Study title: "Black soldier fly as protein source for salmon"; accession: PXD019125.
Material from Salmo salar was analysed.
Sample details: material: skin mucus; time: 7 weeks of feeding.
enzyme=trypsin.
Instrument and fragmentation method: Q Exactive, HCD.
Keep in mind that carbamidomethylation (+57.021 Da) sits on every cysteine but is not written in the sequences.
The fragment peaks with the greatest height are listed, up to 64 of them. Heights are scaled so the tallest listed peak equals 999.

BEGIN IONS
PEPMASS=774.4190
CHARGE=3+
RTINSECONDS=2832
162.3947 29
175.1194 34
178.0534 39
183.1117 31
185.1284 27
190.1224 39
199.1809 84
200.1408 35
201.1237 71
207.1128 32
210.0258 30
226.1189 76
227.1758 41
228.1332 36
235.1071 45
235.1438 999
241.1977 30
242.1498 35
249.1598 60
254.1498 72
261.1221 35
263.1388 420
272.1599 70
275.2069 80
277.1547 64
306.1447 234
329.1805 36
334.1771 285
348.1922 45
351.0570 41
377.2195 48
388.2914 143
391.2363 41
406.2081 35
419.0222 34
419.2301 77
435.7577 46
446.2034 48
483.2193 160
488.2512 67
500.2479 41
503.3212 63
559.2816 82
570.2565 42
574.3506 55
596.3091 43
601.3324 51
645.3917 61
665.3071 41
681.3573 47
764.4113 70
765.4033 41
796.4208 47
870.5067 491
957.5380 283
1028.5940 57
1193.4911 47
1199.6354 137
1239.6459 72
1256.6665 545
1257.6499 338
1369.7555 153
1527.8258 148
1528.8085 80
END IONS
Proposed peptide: YVAAYLLSALGGNASPQAADIKK
P(correct): 99%
Modifications: none | Formula: C105H169N27O32 | Mass error: -3.2 ppm | Share of listed intensity explained: 80% | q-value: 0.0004 | Order not fixed by the main ion series: Y1-V2, A4-L6, S8-A9, G12-N13, P16-Q17
Fragment ions: 275.2069 is y2 +KK | 388.2914 is y3 +I | 503.3212 is y4 +D | 574.3506 is y5 +A | 645.3917 is y6 +A | 870.5067 is y8 +PQ | 435.7577 is y8^2+ | 957.5380 is y9 +S | 1028.5940 is y10 +A | 1199.6354 is y12 +GN | 1256.6665 is y13 +G | 1369.7555 is y14 +L | 1527.8258 is y16 +SA | 764.4113 is y16^2+ | 263.1388 is b2 +YV | 334.1771 is b3 +A | 681.3573 is b6 +AYL | 1239.6459 is y13-17 | 235.1438 is a2 | 183.1117 is int(LS-18) | 185.1284 is int(AL) | 199.1809 is int(LL-28) | 201.1237 is int(LS) | 207.1128 is int(AY-28) | 226.1189 is int(PQ) | 227.1758 is int(LL) | 228.1332 is int(LGG) | 235.1071 is int(AY) | 242.1498 is int(VAA) | 249.1598 is int(YL-28) | 254.1498 is int(LSA-18) | 272.1599 is int(LSA) | 277.1547 is int(YL) | 306.1447 is int(AAY) | 329.1805 is int(SALG) | 348.1922 is int(AYL) | 419.2301 is int(AAYL) | 483.2193 is int(PQAAD) | 596.3091 is int(PQAADI)